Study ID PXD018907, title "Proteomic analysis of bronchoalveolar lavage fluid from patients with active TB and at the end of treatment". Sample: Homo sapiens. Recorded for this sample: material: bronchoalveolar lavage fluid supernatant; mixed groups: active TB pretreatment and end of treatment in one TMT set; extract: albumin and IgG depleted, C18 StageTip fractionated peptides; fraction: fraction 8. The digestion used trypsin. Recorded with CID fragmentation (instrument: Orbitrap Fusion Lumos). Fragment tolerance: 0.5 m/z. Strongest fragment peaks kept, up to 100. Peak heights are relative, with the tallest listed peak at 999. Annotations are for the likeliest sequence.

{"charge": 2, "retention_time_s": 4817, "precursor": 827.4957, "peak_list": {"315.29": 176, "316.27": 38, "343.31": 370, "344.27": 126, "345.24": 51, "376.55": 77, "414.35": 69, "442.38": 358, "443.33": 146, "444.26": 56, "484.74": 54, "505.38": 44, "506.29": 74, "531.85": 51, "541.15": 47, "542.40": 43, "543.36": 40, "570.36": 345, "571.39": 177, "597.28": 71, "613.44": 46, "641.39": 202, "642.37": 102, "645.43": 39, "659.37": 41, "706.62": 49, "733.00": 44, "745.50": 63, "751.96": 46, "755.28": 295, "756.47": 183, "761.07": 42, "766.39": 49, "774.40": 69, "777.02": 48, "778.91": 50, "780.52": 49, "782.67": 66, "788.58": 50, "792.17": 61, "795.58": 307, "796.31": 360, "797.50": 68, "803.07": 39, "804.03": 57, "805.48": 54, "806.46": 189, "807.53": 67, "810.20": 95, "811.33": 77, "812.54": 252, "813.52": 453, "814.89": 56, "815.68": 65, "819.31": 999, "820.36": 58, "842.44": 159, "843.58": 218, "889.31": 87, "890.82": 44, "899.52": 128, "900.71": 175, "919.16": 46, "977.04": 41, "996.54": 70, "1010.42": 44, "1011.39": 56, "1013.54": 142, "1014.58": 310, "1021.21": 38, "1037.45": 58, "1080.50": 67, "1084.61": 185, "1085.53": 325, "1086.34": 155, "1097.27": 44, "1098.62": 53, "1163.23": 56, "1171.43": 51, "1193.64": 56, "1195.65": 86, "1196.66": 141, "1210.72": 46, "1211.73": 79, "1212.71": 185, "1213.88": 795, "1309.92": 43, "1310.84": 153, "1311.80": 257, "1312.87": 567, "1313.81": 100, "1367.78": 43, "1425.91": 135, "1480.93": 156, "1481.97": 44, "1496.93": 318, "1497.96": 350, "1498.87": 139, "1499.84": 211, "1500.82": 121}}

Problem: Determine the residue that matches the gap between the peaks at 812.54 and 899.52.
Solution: Difference 86.98, in line with serine (S) (residue mass 87.03).

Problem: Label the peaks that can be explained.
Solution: 345.24 y3 +GLR | 812.54 y8 | 899.52 y9 +S | 1013.54 y10 +N | 1084.61 y11 +A | 1212.71 y12 +Q | 1311.80 y13 +V | 343.31 b1 +[TMT6plex]-L | 442.38 b2 +V | 570.36 b3 +Q | 641.39 b4 +A | 842.44 b6 +NS | 1210.72 b10 | 1309.92 b11 +V | 996.54 y10-NH3 | 1195.65 y12-NH3 | 1193.64 b10-NH3 | 315.29 a1 | 414.35 a2 | 613.44 a4 | 443.33 b2 13C | 642.37 b4 13C

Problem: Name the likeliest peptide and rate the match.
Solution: [TMT6plex]-LVQANSPASLVGLR
Assignment confidence: 0.99

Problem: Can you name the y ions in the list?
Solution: y3, y8, y9, y10, y11, y12 and y13.

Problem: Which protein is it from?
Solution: Syntenin-1 (SDCBP, O00560), residues 140 to 153.

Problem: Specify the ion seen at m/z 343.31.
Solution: The ion observed at m/z 343.31 is b1. It represents the first residue (L), charge 1+.